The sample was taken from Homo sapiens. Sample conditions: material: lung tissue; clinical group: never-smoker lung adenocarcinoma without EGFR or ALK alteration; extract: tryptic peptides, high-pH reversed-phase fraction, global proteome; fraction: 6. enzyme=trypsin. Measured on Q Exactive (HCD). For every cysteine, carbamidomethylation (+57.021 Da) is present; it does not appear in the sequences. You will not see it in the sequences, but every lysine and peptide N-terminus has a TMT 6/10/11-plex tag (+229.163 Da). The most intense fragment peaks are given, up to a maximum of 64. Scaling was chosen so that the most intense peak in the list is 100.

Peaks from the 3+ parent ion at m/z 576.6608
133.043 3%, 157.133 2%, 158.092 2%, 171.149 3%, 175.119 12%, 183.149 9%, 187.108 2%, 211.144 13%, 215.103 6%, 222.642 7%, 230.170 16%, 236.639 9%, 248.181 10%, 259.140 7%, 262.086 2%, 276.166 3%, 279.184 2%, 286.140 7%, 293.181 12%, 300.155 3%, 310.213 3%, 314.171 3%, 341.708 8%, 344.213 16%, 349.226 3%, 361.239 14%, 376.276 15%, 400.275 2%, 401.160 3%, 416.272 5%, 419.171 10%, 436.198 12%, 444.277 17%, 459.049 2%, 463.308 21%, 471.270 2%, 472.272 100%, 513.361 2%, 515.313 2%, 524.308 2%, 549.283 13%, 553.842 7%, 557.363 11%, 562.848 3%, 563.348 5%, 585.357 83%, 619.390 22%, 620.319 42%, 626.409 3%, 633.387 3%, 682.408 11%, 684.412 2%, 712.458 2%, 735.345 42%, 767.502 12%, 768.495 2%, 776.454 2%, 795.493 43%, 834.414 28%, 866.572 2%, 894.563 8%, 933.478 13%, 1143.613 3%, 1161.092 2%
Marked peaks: imm C(cam) 133.04, y1-17 158.09, y1 175.12, int(LP-28) 183.15, int(VD-28) 187.11, int(LP) 211.14, int(VD) 215.10, intact tag 230.17, y2-17 259.14, int(CT) 262.09, y2 276.17, int(VDA) 286.14, int(DAI) 300.16, int(PLV) 310.21, int(VVD) 314.17, b1 344.21, y3-17 419.17, y3 436.20, a2 444.28, b2 472.27, int(PLVVD) 524.31, y4 549.28, a3 557.36, b3 585.36, y5 620.32, b4 682.41, y6 735.35, a5 767.50, b5 795.49, y7 834.41, a6 866.57, b6 894.56, y8 933.48, y10 1143.61
Leading candidate: NQLPLVVDAICTR (prob. 99%)
Modified residues: only the fixed ones
Chemical formula: C72[13C]4H131N20[15N]O22S
Monoisotopic mass: 1726.9603 Da
Precursor mass error: +0.2 ppm
Intensity explained: 76%
Cleavages seen: 12 of 12
Protein: Rabankyrin-5 (ANKFY1, Q9P2R3)
Residues: 665-677
Species: Homo sapiens
Measured neutral mass: 1726.961 Da